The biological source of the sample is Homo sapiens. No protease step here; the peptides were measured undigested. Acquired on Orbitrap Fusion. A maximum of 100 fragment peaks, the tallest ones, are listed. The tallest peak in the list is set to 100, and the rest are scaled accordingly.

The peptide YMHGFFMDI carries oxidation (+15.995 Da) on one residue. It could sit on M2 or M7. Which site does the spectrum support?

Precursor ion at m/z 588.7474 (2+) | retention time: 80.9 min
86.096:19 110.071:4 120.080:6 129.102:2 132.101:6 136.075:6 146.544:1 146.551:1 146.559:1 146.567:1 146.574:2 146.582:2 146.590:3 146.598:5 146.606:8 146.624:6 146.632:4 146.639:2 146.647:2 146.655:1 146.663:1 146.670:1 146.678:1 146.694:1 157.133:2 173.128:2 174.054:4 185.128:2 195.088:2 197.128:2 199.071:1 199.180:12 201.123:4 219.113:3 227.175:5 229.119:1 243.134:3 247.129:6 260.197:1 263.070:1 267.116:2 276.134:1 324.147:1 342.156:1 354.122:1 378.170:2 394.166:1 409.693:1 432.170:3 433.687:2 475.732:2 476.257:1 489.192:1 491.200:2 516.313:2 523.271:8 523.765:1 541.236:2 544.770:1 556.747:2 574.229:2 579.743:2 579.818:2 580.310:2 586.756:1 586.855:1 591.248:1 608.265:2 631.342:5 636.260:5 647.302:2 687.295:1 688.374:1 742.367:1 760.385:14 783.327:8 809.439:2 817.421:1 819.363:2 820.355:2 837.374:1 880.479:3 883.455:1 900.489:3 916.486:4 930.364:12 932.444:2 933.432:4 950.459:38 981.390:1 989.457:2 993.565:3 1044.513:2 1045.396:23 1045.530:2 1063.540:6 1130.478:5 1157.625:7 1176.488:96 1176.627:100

site: M7 | peptide: YMHGFFM[Oxidation]DI. b3 at 432.170, b5 at 636.260 and b6 at 783.327 can be explained by M7 but not by M2.

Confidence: secure, 99%
Fragment ions: immonium L/I 86.096, immonium H 110.071, immonium F 120.080, y1 132.101, immonium Y 136.075, y2-H2O 229.119, y2 247.129, a2 267.116, y3 394.166, b3 432.170, b4 489.192, y4 541.236, precursor-CH4SO++ 556.747, precursor-H2O++ 579.743, a5 608.265, b5 636.260, b6 783.327, b7 930.364, b8-CH4SO 981.390, b8 1045.396, precursor 1176.488